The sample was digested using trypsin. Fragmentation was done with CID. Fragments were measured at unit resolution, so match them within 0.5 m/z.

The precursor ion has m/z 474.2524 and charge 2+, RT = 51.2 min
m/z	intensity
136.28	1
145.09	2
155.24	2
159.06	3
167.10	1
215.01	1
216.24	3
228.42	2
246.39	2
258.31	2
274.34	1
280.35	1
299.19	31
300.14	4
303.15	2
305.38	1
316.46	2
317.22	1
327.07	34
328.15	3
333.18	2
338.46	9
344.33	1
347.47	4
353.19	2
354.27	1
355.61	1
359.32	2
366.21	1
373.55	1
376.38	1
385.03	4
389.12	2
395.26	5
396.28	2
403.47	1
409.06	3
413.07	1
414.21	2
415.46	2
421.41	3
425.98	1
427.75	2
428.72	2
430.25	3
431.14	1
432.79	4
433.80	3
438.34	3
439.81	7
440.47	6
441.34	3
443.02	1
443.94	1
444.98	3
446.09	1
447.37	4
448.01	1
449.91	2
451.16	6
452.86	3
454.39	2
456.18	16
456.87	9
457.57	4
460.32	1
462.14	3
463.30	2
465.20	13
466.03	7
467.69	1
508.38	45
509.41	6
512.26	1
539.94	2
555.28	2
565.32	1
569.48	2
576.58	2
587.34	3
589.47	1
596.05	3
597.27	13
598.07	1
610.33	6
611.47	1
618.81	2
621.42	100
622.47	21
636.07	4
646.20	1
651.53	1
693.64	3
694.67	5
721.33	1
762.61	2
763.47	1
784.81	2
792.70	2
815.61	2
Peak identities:
ion	m/z
a2	299.19
b2	327.07
y2	338.46
y3	451.16
parent-H2O(2+)	465.20
y4	508.38
y4+i	509.41
b5	610.33
b5+i	611.47
y5	621.42
y5+i	622.47
Call: YYLGLYR
How sure: 95%
Lower-ranked matches: -
Modifications: none
Monoisotopic mass: 946.4913 Da
Precursor error: -1.1 ppm
Intensity explained: 54%
Bonds covered: 4 of 6
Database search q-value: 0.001
Protein's organism: Butyrivibrio fibrisolvens
Measured neutral mass: 946.490 Da
Order taken from the database: Y6-R7